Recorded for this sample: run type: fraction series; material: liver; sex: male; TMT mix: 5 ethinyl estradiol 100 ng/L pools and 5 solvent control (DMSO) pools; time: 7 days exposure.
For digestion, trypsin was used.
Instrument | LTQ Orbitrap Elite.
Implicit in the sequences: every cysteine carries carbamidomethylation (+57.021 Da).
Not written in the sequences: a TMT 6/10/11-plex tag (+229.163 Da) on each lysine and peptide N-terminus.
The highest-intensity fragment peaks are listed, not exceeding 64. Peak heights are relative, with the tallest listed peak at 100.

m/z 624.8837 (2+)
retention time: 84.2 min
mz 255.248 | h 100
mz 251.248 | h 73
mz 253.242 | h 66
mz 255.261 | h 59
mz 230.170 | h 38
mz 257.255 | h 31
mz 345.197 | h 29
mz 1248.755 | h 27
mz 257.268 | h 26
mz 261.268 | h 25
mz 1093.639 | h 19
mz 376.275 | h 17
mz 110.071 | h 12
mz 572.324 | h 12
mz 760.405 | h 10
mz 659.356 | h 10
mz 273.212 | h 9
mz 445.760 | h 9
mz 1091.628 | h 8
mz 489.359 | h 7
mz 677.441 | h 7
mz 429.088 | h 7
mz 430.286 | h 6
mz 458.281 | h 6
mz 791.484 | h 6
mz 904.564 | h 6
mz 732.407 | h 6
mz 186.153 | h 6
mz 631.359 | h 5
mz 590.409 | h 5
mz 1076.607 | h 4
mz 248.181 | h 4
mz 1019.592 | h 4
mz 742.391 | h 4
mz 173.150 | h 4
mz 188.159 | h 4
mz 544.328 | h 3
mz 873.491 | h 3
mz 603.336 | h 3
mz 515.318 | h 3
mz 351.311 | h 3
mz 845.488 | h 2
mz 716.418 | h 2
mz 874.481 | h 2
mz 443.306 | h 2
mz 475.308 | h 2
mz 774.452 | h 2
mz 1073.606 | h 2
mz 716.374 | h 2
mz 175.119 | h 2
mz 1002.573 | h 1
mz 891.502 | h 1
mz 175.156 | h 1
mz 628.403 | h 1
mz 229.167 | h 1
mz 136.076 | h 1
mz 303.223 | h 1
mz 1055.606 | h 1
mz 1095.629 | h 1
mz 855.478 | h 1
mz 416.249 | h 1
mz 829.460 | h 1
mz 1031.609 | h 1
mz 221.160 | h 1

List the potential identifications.
- DLNSTLK: 99%

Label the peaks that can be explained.
376.28 -> y1, 489.36 -> y2, 590.41 -> y3, 677.44 -> y4, 791.48 -> y5, 904.56 -> y6, 345.20 -> b1, 458.28 -> b2, 572.32 -> b3, 659.36 -> b4, 760.41 -> b5, 873.49 -> b6, 774.45 -> y5-NH3, 742.39 -> b5-H2O, 855.48 -> b6-H2O, 430.29 -> a2, 544.33 -> a3, 631.36 -> a4, 732.41 -> a5, 845.49 -> a6, 1248.76 -> precursor, 230.17 -> tag ion

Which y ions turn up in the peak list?
y1, y2, y3, y4, y5 and y6.

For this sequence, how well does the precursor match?
theoretical_mz=624.8818; error=+3.0 ppm.

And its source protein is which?
Malonyl-CoA decarboxylase, mitochondrial (A0A3Q2GGW0), residues 183 to 189 (not unique: other genes encoding it, 1).